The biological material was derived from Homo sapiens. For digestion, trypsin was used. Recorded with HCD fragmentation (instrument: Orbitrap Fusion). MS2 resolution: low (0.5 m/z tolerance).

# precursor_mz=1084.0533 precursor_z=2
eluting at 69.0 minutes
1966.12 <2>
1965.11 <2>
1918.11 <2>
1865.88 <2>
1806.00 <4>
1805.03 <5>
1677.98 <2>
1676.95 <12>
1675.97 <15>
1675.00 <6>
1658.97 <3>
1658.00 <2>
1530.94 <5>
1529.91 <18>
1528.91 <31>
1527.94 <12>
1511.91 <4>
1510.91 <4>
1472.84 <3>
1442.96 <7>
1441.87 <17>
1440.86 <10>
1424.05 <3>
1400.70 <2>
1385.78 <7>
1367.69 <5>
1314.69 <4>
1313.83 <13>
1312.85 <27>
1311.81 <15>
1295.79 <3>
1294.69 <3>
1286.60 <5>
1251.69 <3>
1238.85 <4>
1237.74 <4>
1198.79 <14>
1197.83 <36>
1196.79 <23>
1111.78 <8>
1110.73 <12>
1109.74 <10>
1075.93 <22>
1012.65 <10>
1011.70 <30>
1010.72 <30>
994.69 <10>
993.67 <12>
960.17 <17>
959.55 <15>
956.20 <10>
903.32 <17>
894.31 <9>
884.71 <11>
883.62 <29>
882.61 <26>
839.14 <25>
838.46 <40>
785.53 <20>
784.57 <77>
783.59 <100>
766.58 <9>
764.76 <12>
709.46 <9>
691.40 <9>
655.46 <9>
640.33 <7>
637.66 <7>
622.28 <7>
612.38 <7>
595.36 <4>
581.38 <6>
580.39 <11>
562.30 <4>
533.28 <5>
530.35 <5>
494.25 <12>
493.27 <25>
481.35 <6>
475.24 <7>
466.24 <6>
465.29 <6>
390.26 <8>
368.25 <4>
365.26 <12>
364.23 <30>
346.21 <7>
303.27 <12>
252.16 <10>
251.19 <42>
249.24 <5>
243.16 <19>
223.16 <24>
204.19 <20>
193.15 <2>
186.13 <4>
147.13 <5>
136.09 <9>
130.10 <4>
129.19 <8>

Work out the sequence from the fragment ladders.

Precursor at m/z 1084.0533 and 2+, hence neutral mass 2166.092 Da.

Stepping through the y ions from the C-terminus, beginning from water plus a proton (19.018):
y1 147.13: +128.11 = K/Q
y2 204.19: +57.06 = G
y3 303.27: +99.08 = V
y5 530.35: +227.08 = maybe A + R, or K/Q + V, or L/I + N; order not shown
y7 783.59: +253.24 = maybe P + R; order not shown
y8 882.61: +99.02 = V
y9 1010.72: +128.11 = K/Q
y10 1109.74: +99.02 = V
y11 1196.79: +87.05 = S
y12 1311.81: +115.02 = D
y13 1440.86: +129.05 = E
y14 1527.94: +87.08 = S
y15 1675.00: +147.06 = F
Last y ion to MH+: 492.10 = unidentified residues

Beginning at a proton (1.007), read the b ions from the N-terminus:
b2 251.19: +250.18 = maybe C + F, or C + M(+15.99), or H + L/I, or S + Y; order not shown
b3 364.23: +113.04 = L/I
b4 493.27: +129.04 = E
b5 640.33: +147.06 = F

What the steps support is (250.18 Da)LEFSEDSV(K/Q)V(253.24 Da)(227.08 Da)VG(K/Q); they leave the rest open. Mass does not tell L from I, so L stands for either.

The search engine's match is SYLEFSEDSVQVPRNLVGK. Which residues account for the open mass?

SY weighs 250.095, for the gap of 250.18.
PR weighs 253.154, for the gap of 253.24.
NL weighs 227.127, for the gap of 227.08.
Calculated mass 2166.096 Da; observed 2166.092 Da.

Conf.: 99%
Peak identities: 129.19 y1-H2O | 136.09 immonium Y | 147.13 y1 | 186.13 y2-H2O | 204.19 y2 | 223.16 a2 | 251.19 b2 | 303.27 y3 | 346.21 b3-H2O | 364.23 b3 | 465.29 a4 | 475.24 b4-H2O | 493.27 b4 | 530.35 y5 | 612.38 a5 | 622.28 b5-H2O | 640.33 b5 | 709.46 b6-H2O | 764.76 y14 2+ | 766.58 y7-NH3 | 783.59 y7 | 882.61 y8 | 993.67 y9-NH3 | 1010.72 y9 | 1075.93 precursor-NH3 2+ | 1109.74 y10 | 1196.79 y11 | 1294.69 y12-NH3 | 1295.79 y12-NH3 13C | 1311.81 y12 | 1367.69 b12-NH3 | 1440.86 y13 | 1510.91 y14-NH3 | 1511.91 y14-NH3 13C | 1527.94 y14 | 1658.00 y15-NH3 | 1675.00 y15